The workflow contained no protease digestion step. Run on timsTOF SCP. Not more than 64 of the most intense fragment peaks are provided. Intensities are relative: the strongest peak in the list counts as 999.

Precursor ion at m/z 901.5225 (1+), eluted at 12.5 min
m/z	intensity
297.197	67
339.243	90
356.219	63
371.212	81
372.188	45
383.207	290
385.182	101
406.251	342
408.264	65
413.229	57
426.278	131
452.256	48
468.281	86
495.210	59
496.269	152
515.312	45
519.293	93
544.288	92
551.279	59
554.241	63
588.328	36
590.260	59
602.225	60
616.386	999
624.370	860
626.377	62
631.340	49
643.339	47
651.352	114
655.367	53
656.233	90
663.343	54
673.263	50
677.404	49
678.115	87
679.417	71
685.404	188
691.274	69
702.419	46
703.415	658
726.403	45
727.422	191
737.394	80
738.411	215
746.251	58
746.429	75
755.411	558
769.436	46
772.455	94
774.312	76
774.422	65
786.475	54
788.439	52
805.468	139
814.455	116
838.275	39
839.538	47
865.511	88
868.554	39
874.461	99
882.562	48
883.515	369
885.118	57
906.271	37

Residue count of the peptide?
Its length is 8 residues.

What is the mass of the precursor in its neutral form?
That works out to 900.515 Da: (m/z − 1.00728) × 1.

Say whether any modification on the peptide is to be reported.
Nope.

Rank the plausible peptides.
1. PTSPLKMK, almost certain

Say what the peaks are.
{"y(5)": 616.386, "b(6)": 624.370, "y(6)": 703.415, "b(7)": 755.411, "p-H2O": 883.515, "y(3)": 406.251, "a(7)": 727.422, "y(6)-H2O": 685.404, "b(5)": 496.269, "int. PLK": 339.243, "a(5)": 468.281, "b(7)-H2O": 737.394}

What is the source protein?
SWI/SNF-related matrix-associated actin-dependent regulator of chromatin subfamily A member 5 (SMARCA5, O60264), residues 114 to 121.

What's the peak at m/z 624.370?
The peak at m/z 624.370 comes from b(6), that is, the first 6 residues (PTSPLK), charge 1+.